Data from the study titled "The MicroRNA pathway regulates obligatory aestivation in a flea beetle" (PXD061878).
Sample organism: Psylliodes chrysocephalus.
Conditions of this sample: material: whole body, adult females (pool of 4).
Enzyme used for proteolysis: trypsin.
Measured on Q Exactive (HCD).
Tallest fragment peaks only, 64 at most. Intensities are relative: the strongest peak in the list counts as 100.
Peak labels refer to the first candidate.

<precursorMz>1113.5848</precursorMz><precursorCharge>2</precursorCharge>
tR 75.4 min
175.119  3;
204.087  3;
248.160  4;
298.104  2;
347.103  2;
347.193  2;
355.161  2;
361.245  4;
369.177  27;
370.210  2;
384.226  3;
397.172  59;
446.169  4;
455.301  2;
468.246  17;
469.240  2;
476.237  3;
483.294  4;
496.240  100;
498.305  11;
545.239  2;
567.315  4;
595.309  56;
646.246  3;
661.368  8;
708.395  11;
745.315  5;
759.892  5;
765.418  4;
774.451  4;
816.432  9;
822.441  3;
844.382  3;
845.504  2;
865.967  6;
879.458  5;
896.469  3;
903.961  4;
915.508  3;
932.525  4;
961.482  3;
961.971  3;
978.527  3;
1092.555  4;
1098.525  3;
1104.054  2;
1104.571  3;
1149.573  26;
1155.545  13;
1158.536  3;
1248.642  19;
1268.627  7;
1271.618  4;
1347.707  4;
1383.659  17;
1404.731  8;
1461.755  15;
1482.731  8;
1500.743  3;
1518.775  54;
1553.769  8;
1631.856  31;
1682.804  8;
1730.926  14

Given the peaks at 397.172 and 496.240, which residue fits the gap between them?
Delta = 99.068; match: valine (V) (residue mass 99.068).

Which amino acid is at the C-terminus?
Residue: lysine (K).

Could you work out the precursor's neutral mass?
That works out to 2225.155 Da: (m/z − 1.00728) × 2.

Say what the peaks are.
| m/z | ion |
|---|---|
| 248.16 | y2 |
| 361.25 | y3 |
| 498.31 | y4 |
| 661.37 | y5 |
| 774.45 | y6 |
| 932.53 | y8 |
| 1092.56 | y9 |
| 1149.57 | y10 |
| 1248.64 | y11 |
| 1347.71 | y12 |
| 1404.73 | y13 |
| 1461.76 | y14 |
| 1518.78 | y15 |
| 759.89 | y15^2+ |
| 1631.86 | y16 |
| 816.43 | y16^2+ |
| 1730.93 | y17 |
| 865.97 | y17^2+ |
| 915.51 | y18^2+ |
| 298.10 | b3 |
| 397.17 | b4 |
| 496.24 | b5 |
| 595.31 | b6 |
| 708.40 | b7 |
| 765.42 | b8 |
| 822.44 | b9 |
| 879.46 | b10 |
| 978.53 | b11 |
| 369.18 | a4 |
| 468.25 | a5 |
| 567.32 | a6 |
| 1104.57 | precursor-18^2+ |

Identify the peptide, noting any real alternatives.
[Gln->pyro-Glu]-QADVVVLGGGVVGC[Carbamidomethyl]SALYHLTK (99%)
Further peaks fit a co-eluting peptide: VGEC[Carbamidomethyl]VEAVDLGSDTFC[Carbamidomethyl]SLIR (2+, m/z 1114.02): y1 175.12, b4 446.17, b5 545.24, b7 745.32, y7 896.47, y9 1098.53, y10 1155.55, y11 1268.63, y12 1383.66, y13 1482.73, y14 1553.77, y15 1682.80